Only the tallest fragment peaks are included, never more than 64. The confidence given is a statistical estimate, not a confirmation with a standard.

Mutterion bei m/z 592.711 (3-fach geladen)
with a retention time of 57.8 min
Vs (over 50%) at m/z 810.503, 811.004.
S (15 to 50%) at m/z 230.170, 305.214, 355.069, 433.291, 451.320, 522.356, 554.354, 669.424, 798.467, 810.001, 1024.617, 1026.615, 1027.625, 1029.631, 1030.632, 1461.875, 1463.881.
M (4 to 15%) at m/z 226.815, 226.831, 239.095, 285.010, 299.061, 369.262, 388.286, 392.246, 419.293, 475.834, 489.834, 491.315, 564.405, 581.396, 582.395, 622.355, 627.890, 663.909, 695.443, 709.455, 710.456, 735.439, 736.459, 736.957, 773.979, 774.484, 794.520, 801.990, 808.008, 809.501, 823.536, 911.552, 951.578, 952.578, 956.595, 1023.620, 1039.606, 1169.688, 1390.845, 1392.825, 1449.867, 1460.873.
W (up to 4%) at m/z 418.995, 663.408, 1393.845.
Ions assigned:
305.214 → cleaved tag
369.262 → b1^2
433.291 → b2^2
451.320 → y1
489.834 → b3^2
522.356 → y2
554.354 → b4^2
627.890 → b5^2
663.408 → b6^2
663.909 → b6^2 isotope
669.424 → y3
798.467 → y4
911.552 → y5
1039.606 → y6
Suggested sequence: (tmtpro)-K(tmtpro)QIEFAK(tmtpro)
ID confidence: 0.65
Not ruled out: (tmtpro)-K(tmtpro)QLEFAK(tmtpro), probability 0.35
The I/L forms fit the peaks equally well.

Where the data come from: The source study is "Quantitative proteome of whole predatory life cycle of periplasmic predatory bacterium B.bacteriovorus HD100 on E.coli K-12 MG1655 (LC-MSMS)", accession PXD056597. Taxon: Bdellovibrio bacteriovorus HD100. The peptides come from proteins digested with trypsin. Spectrometer: Orbitrap Fusion Lumos.